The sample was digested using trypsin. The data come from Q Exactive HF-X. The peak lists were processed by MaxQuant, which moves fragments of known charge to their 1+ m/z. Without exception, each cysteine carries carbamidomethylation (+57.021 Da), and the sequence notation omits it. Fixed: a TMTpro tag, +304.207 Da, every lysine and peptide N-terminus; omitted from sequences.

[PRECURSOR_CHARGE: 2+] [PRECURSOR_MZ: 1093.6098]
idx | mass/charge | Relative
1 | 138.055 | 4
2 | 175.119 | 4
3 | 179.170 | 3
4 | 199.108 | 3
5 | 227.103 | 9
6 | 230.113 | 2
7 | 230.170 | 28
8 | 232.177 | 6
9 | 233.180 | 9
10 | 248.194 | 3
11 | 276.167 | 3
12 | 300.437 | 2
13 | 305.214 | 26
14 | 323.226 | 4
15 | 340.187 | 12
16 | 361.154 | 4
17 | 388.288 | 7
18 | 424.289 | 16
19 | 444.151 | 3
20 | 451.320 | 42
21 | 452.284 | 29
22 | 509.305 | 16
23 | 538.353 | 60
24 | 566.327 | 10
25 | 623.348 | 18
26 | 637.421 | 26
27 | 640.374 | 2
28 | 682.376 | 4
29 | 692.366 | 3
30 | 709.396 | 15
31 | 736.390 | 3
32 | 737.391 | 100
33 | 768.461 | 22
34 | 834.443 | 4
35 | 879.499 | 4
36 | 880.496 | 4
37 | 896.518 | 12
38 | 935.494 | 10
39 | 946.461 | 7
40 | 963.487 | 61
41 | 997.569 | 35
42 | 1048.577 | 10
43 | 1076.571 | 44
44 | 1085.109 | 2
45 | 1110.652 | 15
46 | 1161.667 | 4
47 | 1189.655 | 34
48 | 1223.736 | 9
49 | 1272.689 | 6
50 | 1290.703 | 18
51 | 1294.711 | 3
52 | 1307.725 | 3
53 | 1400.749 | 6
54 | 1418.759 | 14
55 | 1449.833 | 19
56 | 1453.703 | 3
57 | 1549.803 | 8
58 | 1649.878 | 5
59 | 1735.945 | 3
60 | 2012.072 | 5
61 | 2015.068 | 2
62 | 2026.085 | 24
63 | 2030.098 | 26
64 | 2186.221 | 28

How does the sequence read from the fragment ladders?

The precursor has m/z 1093.6098 and charge 2+, which gives a neutral mass of 2185.205 Da.

y series | from C-terminus | start H2O + H+ (19.018):
y1 451.320: +432.302 = K(+304.21)
y2 538.353: +87.033 = S
y3 637.421: +99.068 = V
y4 768.461: +131.040 = M
y5 896.518: +128.057 = Q
y6 997.569: +101.051 = T
y7 1110.652: +113.083 = L/I
y8 1223.736: +113.084 = L/I
y10 1449.833: +226.097 = a gap (could be E + P, in either order)
Subtract the last y ion from the whole peptide (MH+): 736.38 = a stretch that the mass alone does not identify

b series | from N-terminus | start H+ (1.007):
b1 452.284: +451.277 = F with the terminal +304.21
b2 509.305: +57.021 = G
b3 566.327: +57.022 = G
b4 623.348: +57.021 = G
b5 737.391: +114.043 = N
b6 834.443: +97.052 = P
b7 963.487: +129.044 = E
b8 1076.571: +113.084 = L/I
b9 1189.655: +113.084 = L/I
b10 1290.703: +101.048 = T
b11 1418.759: +128.056 = Q
b12 1549.803: +131.044 = M
Between the last b ion and the whole peptide (MH+ - H2O): 618.40 = a gap (could be K(+304.21) + W, in either order)

Peptide match FGGGNPELLTQMVSK; calc. mass 2185.206 Da. The masses do not tell L from I, so that choice is not read from the ladders.

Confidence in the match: 99%
Annotation: 451.320 y1 +K | 538.353 y2 +S | 637.421 y3 +V | 768.461 y4 +M | 896.518 y5 +Q | 997.569 y6 +T | 1110.652 y7 +L | 1223.736 y8 +L | 1449.833 y10 +PE | 452.284 b1 +F | 509.305 b2 +G | 566.327 b3 +G | 623.348 b4 +G | 737.391 b5 +N | 834.443 b6 +P | 963.487 b7 +E | 1076.571 b8 +L | 1189.655 b9 +L | 1290.703 b10 +T | 1418.759 b11 +Q | 1549.803 b12 +M | 879.499 y5-NH3 | 946.461 b7-NH3 | 1272.689 b10-H2O | 1400.749 b11-H2O | 424.289 a1 | 709.396 a5 | 935.494 a7 | 1048.577 a8 | 1161.667 a9 | 2186.221 p | 199.108 int(PE-CO) | 227.103 int(PE) | 230.113 int(TQ) | 340.187 int(PEL) | 361.154 int(TQM) | 682.376 int(PELLTQ) | 305.214 whole tag | 880.496 y5-NH3 isotope